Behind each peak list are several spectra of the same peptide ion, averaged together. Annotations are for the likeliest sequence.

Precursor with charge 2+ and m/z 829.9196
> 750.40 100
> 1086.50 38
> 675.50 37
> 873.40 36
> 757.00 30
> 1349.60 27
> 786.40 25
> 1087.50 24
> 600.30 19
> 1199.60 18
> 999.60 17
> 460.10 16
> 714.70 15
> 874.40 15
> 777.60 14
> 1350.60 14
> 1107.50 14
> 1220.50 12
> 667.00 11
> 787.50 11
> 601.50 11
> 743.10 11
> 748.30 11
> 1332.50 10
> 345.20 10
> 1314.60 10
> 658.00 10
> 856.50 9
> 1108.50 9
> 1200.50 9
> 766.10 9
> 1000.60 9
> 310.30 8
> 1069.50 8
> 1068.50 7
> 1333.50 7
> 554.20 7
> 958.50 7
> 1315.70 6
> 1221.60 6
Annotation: 310.30 (y2), 786.40 (y6), 999.60 (y8), 1086.50 (y9), 1199.60 (y10), 600.30 (y10++), 1314.60 (y11), 658.00 (y11++), 750.40 (y13++), 345.20 (b3), 460.10 (b4), 873.40 (b8), 1107.50 (b10), 554.20 (b10++), 1220.50 (b11), 1349.60 (b12), 675.50 (b12++), 757.00 (b13++), 1068.50 (y9-H2O), 1069.50 (y9-NH3), 1332.50 (b12-NH3), 787.50 (y6 isotope), 874.40 (b8 isotope), 1000.60 (y8 isotope), 1087.50 (y9 isotope), 1108.50 (b10 isotope), 1200.50 (y10 isotope), 1221.60 (b11 isotope), 1315.70 (y11 isotope), 1333.50 (b12-NH3 isotope), 1350.60 (b12 isotope)
Best match: C(+57.02)ALDISGRPHLEYK [99%]
PTMs: carbamidomethylation on C1
Molecular formula: C72H115N21O22S
Calculated mass: 1657.8246 Da
Matched intensity: 85%
Bond coverage: 10 of 13
Protein: Histidine biosynthesis bifunctional protein HisB (hisB, P06987)
Species: Escherichia coli
Residues whose order the peaks leave open: A2-L3, G7-R8, P9-H10

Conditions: The sample was obtained from Escherichia coli. MS2 fragmentation method: CID. Fragments were measured at unit resolution, so match them within 0.5 m/z.